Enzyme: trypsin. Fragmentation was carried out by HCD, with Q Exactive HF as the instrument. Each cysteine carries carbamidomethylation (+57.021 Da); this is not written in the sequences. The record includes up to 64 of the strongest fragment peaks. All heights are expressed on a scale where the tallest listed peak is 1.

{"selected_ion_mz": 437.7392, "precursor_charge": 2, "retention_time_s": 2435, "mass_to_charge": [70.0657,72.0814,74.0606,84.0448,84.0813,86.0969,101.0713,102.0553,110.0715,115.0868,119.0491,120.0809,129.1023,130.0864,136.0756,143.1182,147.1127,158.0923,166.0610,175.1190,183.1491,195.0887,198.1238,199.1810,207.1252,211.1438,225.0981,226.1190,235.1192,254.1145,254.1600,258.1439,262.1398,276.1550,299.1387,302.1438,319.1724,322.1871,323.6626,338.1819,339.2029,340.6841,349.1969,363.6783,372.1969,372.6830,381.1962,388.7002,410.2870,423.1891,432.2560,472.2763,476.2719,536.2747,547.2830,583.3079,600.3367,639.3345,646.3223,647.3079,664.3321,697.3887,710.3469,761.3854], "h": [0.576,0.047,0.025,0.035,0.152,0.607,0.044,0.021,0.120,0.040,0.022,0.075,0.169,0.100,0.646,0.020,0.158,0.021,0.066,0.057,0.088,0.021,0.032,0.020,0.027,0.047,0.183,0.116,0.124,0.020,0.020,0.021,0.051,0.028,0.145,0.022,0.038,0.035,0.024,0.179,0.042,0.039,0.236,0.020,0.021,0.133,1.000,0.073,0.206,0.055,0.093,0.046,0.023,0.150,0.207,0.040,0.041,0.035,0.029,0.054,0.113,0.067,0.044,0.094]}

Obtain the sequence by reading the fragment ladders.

The precursor ion at m/z 437.7392 carries charge 2+, so its neutral mass is 873.464 Da.

y series | from C-terminus | start H2O + H+ (19.018):
y1 147.1127: +128.0949 = K
y2 276.1550: +129.0423 = E
y3 423.1891: +147.0341 = M(+15.99)
y4 536.2747: +113.0856 = L/I
y5 664.3321: +128.0574 = Q
y6 761.3854: +97.0533 = P
From the last y ion up to MH+: 113.09 = L/I

Take a proton (1.007) as the start and read the b series from the N-terminus:
b2 211.1438: +210.1365 = possibly L/I + P (order not shown)
b3 339.2029: +128.0591 = Q

LPQLM[Oxidation]EK, calculated mass 873.463 Da, is the peptide that was matched. The steps do not tell L from I, so the letters chosen there are not shown by the ladders.

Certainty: very strong
Explained peaks:
  70.07 imm(P)
  84.04 imm(E-H2O)
  84.08 imm(K-NH3)
  86.10 imm(L/I)
  101.07 imm(Q)
  102.06 imm(E)
  129.10 y1-H2O
  130.09 y1-NH3
  147.11 y1
  183.15 a2
  198.12 internal PQ-CO
  211.14 b2
  226.12 internal PQ
  258.14 y2-H2O
  276.16 y2
  323.66 y5-H2O++
  339.20 b3
  349.20 y6-CH4SO++
  372.68 y6-NH3++
  381.20 y6++
  423.19 y3
  472.28 y4-CH4SO
  536.27 y4
  600.34 y5-CH4SO
  646.32 y5-H2O
  647.31 y5-NH3
  664.33 y5
  697.39 y6-CH4SO
  710.35 b6-H2O
  761.39 y6